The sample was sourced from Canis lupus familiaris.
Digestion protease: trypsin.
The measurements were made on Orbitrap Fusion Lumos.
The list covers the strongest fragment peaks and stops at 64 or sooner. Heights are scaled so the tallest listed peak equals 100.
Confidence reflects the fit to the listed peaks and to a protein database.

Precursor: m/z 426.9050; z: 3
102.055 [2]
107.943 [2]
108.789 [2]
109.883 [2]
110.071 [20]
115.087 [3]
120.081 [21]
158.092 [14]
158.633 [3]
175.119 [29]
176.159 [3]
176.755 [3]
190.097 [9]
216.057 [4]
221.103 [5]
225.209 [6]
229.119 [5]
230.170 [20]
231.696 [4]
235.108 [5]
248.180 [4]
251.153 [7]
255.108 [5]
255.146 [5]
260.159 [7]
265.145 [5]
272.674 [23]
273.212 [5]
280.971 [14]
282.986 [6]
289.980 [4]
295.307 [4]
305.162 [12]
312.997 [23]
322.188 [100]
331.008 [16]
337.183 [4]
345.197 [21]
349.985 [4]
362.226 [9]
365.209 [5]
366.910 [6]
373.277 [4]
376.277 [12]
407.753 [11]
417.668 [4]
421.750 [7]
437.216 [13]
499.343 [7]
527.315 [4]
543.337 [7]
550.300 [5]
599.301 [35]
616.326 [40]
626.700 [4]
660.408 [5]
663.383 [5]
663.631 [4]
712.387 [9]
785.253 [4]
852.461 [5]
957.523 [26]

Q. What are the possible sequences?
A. [+229.1629]-DRDIIDFR 99%

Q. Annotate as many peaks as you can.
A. y1 +R at 175.119 | y2 +F at 322.188 | y3 +D at 437.216 | y4 +I at 550.300 | y5 +I at 663.383 | b1 +[+229.1629]-D at 345.197 | b2 2+ +R at 251.153 | b3 +D at 616.326 | b4 2+ +I at 365.209 | b5 2+ +I at 421.750 | b6 +D at 957.523 | y1-NH3 at 158.092 | y2-NH3 at 305.162 | b3-NH3 at 599.301 | b4-NH3 at 712.387 | internal-DI at 229.119 | F immonium at 120.081 | cleaved tag at 230.170

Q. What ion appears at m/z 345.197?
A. The ion b1 accounts for m/z 345.197: the first residue (D), charge 1+.